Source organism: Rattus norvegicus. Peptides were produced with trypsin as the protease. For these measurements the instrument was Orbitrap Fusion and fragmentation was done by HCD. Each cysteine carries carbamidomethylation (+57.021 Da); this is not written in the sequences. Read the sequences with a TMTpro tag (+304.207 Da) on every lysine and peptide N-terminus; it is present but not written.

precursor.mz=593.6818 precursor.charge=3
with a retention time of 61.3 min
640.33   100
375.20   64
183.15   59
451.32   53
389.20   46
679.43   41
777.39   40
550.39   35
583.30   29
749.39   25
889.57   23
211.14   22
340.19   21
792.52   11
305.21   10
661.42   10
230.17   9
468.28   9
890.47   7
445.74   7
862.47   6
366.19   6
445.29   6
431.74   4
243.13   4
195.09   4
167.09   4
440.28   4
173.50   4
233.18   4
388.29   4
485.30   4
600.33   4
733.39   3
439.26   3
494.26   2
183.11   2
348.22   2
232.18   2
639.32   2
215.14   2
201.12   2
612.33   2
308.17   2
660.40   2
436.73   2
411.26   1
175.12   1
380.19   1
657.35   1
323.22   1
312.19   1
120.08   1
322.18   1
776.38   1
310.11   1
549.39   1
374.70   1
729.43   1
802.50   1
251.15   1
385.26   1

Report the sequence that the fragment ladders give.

From precursor m/z 593.6818 and charge 3+, the neutral mass comes to 1778.024 Da.

y series, C-terminal residue first, counted from water plus a proton (19.018):
y1 451.32: +432.30 = K(+304.21)
y2 550.39: +99.07 = V
y3 679.43: +129.04 = E
y4 792.52: +113.09 = L/I
y5 889.57: +97.05 = P
The whole peptide (MH+) lies 889.46 above the last y ion, matching residues left unassigned

Reading the b ions from the N-terminus, with a proton (1.007) as the start:
b1 468.28: +467.27 = Y with the terminal +304.21
b2 583.30: +115.02 = D
b3 640.33: +57.03 = G
b4 777.39: +137.06 = H
b5 890.47: +113.08 = L/I

So the match is YDGHLPIEVK, and its mass works out to 1778.022 Da. Caveat: nothing in these steps tells L from I.

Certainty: 0.99
Identified fragments:
640.33: b3
183.15: int LP-CO
451.32: y1
389.20: b4++
679.43: y3
777.39: b4
550.39: y2
583.30: b2
749.39: a4
889.57: y5
211.14: int LP
340.19: int PIE
792.52: y4
305.21: intact tag
661.42: y3-H2O
468.28: b1
890.47: b5
445.74: b5++
862.47: a5
445.29: y5++
243.13: int IE
195.09: int GH
167.09: int GH-CO
440.28: a1
439.26: int PIEV
494.26: b6++
215.14: int IE-CO
612.33: a3
308.17: int GHL
436.73: b5-H2O++
380.19: b4-H2O++
322.18: int PIE-H2O
310.11: int DGH
251.15: int HL